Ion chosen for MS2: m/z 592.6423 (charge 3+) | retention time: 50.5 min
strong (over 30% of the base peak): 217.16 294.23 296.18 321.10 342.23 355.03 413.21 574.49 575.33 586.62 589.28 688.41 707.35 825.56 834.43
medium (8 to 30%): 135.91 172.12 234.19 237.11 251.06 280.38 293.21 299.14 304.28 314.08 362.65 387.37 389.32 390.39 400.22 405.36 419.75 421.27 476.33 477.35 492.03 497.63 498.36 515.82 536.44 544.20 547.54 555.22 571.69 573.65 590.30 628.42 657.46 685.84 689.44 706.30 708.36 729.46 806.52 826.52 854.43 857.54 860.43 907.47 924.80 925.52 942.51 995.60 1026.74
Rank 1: QDYC[+57.0215]TLAVHVLSTLR, 99%
PTMs: carbamidomethylation on C4; Chemical formula: C77H126N22O24S; Error: +0.8 ppm; Bonds covered: 6 of 14; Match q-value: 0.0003; Observed mass: 1774.905 Da; Residues whose order the peaks leave open: Q1-T5, A7-V8, L11-S12, T13-R15
Ion assignments: {"imm Y": 135.91, "y(3)": 389.32, "y(7)++": 413.21, "y(4) or b(8)++": 476.33, "y(9)++": 498.36, "y(10)++": 555.22, "precursor-H2O+++": 586.62, "y(5)": 589.28, "y(5) isotope": 590.30, "y(6)": 688.41, "y(6) isotope": 689.44, "y(7)": 825.56, "y(7) isotope": 826.52, "y(9)": 995.60}

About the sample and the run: Material from Arabidopsis thaliana was analysed. Sample details: treatment: CLE45 peptide; material: roots; dose: 20 nM; time: 3 h treatment; extract: anti-GFP immunoprecipitate, gel lane 15-250 kDa. The digestion used trypsin. The data come from Orbitrap Fusion. The fragment scans are low resolution (about ±0.5 m/z).